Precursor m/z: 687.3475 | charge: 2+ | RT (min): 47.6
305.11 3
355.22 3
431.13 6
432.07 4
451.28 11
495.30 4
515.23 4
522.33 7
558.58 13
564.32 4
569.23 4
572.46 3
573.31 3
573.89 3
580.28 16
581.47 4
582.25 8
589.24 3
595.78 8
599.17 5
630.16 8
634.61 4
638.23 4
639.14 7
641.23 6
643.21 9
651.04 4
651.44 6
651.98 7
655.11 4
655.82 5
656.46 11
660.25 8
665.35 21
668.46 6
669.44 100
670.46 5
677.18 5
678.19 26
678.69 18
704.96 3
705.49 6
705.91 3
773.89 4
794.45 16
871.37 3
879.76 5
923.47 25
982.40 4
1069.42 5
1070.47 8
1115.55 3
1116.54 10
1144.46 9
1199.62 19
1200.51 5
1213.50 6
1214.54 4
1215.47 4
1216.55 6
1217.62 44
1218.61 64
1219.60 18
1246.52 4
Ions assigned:
y5++ 355.22
y3 451.28
b3 564.32
y4 580.28
y4 13C 581.47
b4 665.35
prec-H2O++ 678.19
b5 794.45
b6 923.47
y8 982.40
b7 1070.47
b8 1199.62
b8 13C 1200.51
Top candidate: (+304.21)-STATEEFER
Chance of being right: 99%
Lower-ranked matches: none close
Theoretical neutral mass: 1372.6795 Da | Precursor mass error: +0.7 ppm | Bond coverage: 7 of 8 | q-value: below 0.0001 | From protein: Polysaccharide deacetylase (KY5_1599, A0A291Q565) | Location: 220-228 | Taxon: Streptomyces formicae | Measured neutral mass: 1372.680 Da | Order not shown by the fragments: T2-A3

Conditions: Sample from Streptomyces formicae. Sample details: material: whole-cell biomass; medium: SFM agar; time: 5 days growth. Protease: trypsin. MS instrument: Orbitrap Eclipse | fragmentation: CID. Fragments were measured at unit resolution, so match them within 0.5 m/z.